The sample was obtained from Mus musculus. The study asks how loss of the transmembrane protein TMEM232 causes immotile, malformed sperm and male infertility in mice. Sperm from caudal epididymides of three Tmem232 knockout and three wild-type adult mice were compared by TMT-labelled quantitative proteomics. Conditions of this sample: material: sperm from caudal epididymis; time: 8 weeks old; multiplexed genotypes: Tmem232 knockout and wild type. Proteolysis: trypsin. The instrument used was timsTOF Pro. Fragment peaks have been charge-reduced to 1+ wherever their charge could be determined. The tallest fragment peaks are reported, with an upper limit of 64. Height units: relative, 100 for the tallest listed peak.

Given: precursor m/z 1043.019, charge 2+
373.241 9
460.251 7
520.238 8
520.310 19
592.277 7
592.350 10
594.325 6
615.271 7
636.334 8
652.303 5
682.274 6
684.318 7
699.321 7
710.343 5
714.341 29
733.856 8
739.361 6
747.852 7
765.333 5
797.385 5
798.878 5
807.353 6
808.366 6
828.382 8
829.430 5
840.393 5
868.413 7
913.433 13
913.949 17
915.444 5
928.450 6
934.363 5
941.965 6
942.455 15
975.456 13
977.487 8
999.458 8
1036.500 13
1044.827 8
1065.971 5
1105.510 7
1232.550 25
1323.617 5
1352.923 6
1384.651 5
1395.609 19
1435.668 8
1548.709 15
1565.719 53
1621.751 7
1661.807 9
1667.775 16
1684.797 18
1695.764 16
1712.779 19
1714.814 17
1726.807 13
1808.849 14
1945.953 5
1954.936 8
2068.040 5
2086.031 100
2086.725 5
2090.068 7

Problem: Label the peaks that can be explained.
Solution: 373.24 [y4], 520.31 [y5], 615.27 [b5], 714.34 [b6], 828.38 [b7], 975.46 [b8], 1232.55 [b10], 1395.61 [b11], 747.85 [b12++], 1565.72 [b13], 1712.78 [b14], 913.43 [b15++], 941.97 [b16++], 977.49 [b17++], 1548.71 [b13-NH3], 1695.76 [b14-NH3], 1808.85 [b15-NH3], 1684.80 [a14], 520.24 [int. QEYV]

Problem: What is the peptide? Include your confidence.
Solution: NKDQEVNFQEYVAFLGAL
P(correct): 99%
Competing matches: none close